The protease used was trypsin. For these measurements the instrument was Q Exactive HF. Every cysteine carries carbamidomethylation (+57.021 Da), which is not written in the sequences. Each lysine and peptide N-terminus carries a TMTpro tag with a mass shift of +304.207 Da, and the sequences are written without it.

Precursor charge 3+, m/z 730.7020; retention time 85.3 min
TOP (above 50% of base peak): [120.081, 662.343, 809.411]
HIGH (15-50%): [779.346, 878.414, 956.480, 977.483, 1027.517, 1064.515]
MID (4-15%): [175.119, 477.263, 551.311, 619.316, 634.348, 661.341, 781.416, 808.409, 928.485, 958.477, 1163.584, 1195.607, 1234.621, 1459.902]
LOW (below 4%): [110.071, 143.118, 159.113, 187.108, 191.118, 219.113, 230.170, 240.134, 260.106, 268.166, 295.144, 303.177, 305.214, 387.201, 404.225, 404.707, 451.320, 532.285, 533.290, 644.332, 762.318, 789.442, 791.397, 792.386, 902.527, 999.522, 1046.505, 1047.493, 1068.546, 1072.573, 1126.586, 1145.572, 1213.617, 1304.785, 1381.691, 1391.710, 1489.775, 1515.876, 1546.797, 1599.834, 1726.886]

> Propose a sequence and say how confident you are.
1. GDGQFFAVSVVCSQTGAR, probability 99%

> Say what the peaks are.
120.081: imm F
159.113: int VS-CO
175.119: y1
187.108: int VS
191.118: int FA-CO
219.113: int FA
260.106: int VC
295.144: int FF
303.177: y3
305.214: tag ion
387.201: y4-NH3
404.225: y4
477.263: b2
532.285: y5
619.316: y6
634.348: a4
644.332: b4-H2O
662.343: b4
762.318: y7-NH3
779.346: y7
781.416: a5
791.397: b5-H2O
792.386: b5-NH3
809.411: b5
878.414: y8
928.485: a6
956.480: b6
977.483: y9
999.522: a7
1027.517: b7
1046.505: y10-H2O
1047.493: y10-NH3
1064.515: y10
1126.586: b8
1145.572: y11-H2O
1163.584: y11
1195.607: b9-H2O
1213.617: b9
1234.621: y12
1381.691: y13

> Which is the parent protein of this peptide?
Elongator complex protein 1 (Elp1, Q8VHU4), residues 202 to 219.